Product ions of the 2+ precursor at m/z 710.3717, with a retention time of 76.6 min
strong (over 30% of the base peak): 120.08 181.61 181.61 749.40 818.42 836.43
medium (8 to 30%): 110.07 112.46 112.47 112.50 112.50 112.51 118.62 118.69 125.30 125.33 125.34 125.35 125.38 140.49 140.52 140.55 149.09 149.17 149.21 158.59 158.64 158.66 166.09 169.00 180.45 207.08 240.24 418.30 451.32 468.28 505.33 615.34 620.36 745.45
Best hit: [TMTpro]-LSDESIFSAF
Assignment confidence: 99%
Theoretical neutral mass: 1418.7254 Da | Mass error: +2.4 ppm | Share of listed intensity explained: 36% | Backbone bonds with an ion: 6 of 9 | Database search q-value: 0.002 | From protein: Condensin complex subunit 1 (NCAPD2, Q15021) | Peptide ends: one end was not made by the enzyme | Residues the ladder does not order: I6-A9
Peak labels:
F immonium: 120.08
y1: 166.09
b1: 418.30
b2: 505.33
b3: 620.36
b4: 749.40
b5-H2O: 818.42
b5: 836.43

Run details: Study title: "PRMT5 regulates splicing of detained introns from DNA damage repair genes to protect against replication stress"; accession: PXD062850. Sample organism: Homo sapiens. Sample conditions: material: Merkel cell carcinoma cells. The peptides result from digestion with trypsin. The mass spectrometer used was Orbitrap Eclipse, with HCD as the fragmentation method.